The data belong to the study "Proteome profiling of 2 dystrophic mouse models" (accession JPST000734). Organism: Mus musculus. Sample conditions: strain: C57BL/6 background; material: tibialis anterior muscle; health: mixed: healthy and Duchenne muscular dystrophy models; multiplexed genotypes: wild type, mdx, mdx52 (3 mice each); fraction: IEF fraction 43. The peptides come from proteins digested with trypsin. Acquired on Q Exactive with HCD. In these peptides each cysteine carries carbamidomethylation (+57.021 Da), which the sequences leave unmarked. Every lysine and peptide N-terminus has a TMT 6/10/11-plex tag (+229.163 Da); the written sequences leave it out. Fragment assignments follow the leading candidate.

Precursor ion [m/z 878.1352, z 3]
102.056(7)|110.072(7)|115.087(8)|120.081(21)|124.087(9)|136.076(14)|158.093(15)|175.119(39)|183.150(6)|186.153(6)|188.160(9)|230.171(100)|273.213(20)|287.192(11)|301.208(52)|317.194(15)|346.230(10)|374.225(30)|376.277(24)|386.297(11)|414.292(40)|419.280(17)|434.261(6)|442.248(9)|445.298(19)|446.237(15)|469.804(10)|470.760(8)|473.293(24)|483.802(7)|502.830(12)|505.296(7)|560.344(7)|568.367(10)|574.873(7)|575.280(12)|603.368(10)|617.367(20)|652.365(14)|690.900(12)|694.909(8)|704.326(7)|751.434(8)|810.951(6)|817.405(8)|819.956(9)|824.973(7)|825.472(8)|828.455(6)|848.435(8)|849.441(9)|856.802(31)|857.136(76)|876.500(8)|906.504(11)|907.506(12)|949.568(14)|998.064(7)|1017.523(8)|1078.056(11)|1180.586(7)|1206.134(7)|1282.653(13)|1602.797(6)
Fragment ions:
175.119,y1 +R
317.194,y3 +AA
446.237,y4 +E
575.280,y5 +E
704.326,y6 +E
817.405,y7 +L
1017.523,y9 +SL
1180.586,y10 +Y
301.208,b1 +A
414.292,b2 +L
568.367,b4 +PG
419.280,b6++ +LR
483.802,b7++ +E
158.093,y1-NH3
1602.797,y14-CH4SO
949.568,b7-NH3
273.213,a1
386.297,a2
856.802,prec-CH4SO+++
102.056,imm(E)
136.076,imm(Y)
230.171,intact tag
857.136,prec-CH4SO+++ 13C
Likeliest peptide: ALPGLREPLM(ox)EYSLLEEEAAR
ID confidence: 99%
Molecular formula: C113[13C]4H191N28[15N]O37S
Calculated mass: 2631.3781 Da
Error: +2.2 ppm
Intensity explained: 55%
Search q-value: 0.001
Protein: Obscurin (Obscn, A2AAJ9)
Protein positions: 7857-7877
Species: Mus musculus
Order not fixed by the main ion series: P3-G4, L5-R6, P8-E11, S13-L14